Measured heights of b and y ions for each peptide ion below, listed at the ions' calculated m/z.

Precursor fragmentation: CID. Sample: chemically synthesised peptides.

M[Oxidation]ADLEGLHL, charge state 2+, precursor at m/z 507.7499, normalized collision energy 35
219.080 : 31 = b2
220.137 : 2 = y4++
269.161 : 25 = y2
334.107 : 27 = b3
382.245 : 7 = y3
398.714 : 2 = y7++
434.232 : 15 = y8++
439.266 : 73 = y4
442.203 : 100 = b8++
447.191 : 20 = b4
568.309 : 44 = y5
576.233 : 20 = b5
633.255 : 3 = b6
681.393 : 42 = y6
746.339 : 8 = b7
796.420 : 66 = y7
867.457 : 10 = y8
883.398 : 14 = b8

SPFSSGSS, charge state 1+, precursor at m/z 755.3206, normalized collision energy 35
332.160 : 65 = b3
337.135 : 6 = y4
419.193 : 56 = b4
424.167 : 31 = y5
506.225 : 43 = b5
563.246 : 60 = b6
571.236 : 35 = y6
650.278 : 100 = b7
668.289 : 25 = y7

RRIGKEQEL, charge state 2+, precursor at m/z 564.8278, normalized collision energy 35
242.161 : 2 = b4++
306.209 : 32 = b5++
313.210 : 8 = b2
352.185 : 2 = y6++
370.730 : 54 = b6++
389.203 : 6 = y3
408.727 : 4 = y7++
426.294 : 12 = b3
434.759 : 18 = b7++
483.315 : 10 = b4
486.777 : 8 = y8++
499.281 : 100 = b8++
518.246 : 4 = y4
611.410 : 14 = b5
646.341 : 4 = y5
703.362 : 4 = y6
740.453 : 16 = b6
816.446 : 10 = y7
972.547 : 4 = y8

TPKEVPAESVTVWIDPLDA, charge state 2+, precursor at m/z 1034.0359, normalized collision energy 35
415.219 : 27 = y4
530.246 : 16 = y5
555.314 : 10 = b5
643.330 : 6 = y6
652.366 : 2 = b6
712.875 : 3 = b13++
723.404 : 4 = b7
769.417 : 2 = b14++
826.930 : 2 = b15++
829.409 : 81 = y7
852.446 : 7 = b8
875.457 : 3 = b16++
928.477 : 4 = y8
931.999 : 5 = b17++
934.986 : 2 = y17++
939.478 : 6 = b9
983.512 : 3 = y18++
989.512 : 27 = b18++
1128.594 : 2 = y10
1139.594 : 7 = b11
1215.626 : 4 = y11
1238.663 : 100 = b12
1344.668 : 1 = y12
1424.742 : 14 = b13
1512.758 : 14 = y14
1537.826 : 22 = b14
1652.853 : 20 = b15

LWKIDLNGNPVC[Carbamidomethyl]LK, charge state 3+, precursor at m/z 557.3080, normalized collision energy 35
260.197 : 1 = y2
300.171 : 13 = b2
308.678 : 34 = y5++
365.699 : 8 = y6++
385.234 : 2 = b6++
394.210 : 2 = y7++
420.228 : 7 = y3
428.266 : 3 = b3
442.255 : 6 = b7++
451.232 : 3 = y8++
470.766 : 4 = b8++
507.774 : 3 = y9++
519.296 : 59 = y4
527.788 : 35 = b9++
541.350 : 2 = b4
616.349 : 100 = y5
621.829 : 4 = y11++
656.377 : 4 = b5
685.877 : 41 = y12++
730.392 : 7 = y6
762.406 : 3 = b13++
769.461 : 5 = b6
778.916 : 15 = y13++
787.413 : 9 = y7
883.504 : 3 = b7
901.456 : 1 = y8
940.525 : 4 = b8
1054.568 : 6 = b9

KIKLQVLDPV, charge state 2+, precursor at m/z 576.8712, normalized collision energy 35
215.139 : 43 = y2
330.166 : 9 = y3
370.281 : 2 = b3
443.250 : 1 = y4
456.282 : 1 = y8++
469.805 : 10 = b8++
483.365 : 3 = b4
512.824 : 1 = y9++
518.332 : 6 = b9++
542.318 : 3 = y5
611.424 : 4 = b5
670.377 : 1 = y6
710.492 : 6 = b6
783.461 : 1 = y7
823.576 : 18 = b7
911.556 : 3 = y8
938.603 : 100 = b8
1024.640 : 5 = y9

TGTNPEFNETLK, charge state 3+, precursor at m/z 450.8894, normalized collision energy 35
147.113 : 13 = y1
159.076 : 4 = b2
260.197 : 4 = y2
374.167 : 100 = b4
376.203 : 30 = y6++
440.724 : 26 = y7++
471.220 : 52 = b5
489.251 : 26 = y8++
490.287 : 4 = y4
596.796 : 9 = y10++
600.262 : 87 = b6
604.330 : 26 = y5
747.331 : 4 = b7
751.398 : 65 = y6

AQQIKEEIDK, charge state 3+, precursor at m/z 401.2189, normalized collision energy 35
147.113 : 7 = y1
200.103 : 35 = b2
262.140 : 6 = y2
285.174 : 4 = b5++
317.158 : 2 = y5++
328.162 : 44 = b3
375.224 : 11 = y3
381.206 : 26 = y6++
414.217 : 6 = b7++
437.748 : 41 = y7++
441.246 : 9 = b4
470.759 : 2 = b8++
501.777 : 100 = y8++
504.266 : 6 = y4
528.272 : 15 = b9++
565.806 : 30 = y9++
633.309 : 7 = y5

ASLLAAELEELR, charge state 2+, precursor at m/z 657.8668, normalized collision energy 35
272.160 : 10 = b3
288.203 : 25 = y2
385.245 : 22 = b4
417.246 : 48 = y3
430.230 : 2 = y7++
456.282 : 33 = b5
465.748 : 1 = y8++
522.290 : 8 = y9++
527.319 : 25 = b6
546.288 : 72 = y4
578.832 : 24 = y10++
622.348 : 5 = y11++
769.445 : 34 = b8
788.415 : 57 = y6
859.452 : 100 = y7
898.488 : 27 = b9
930.489 : 87 = y8
1027.531 : 17 = b10
1043.573 : 19 = y9
1140.615 : 20 = b11
1156.657 : 2 = y10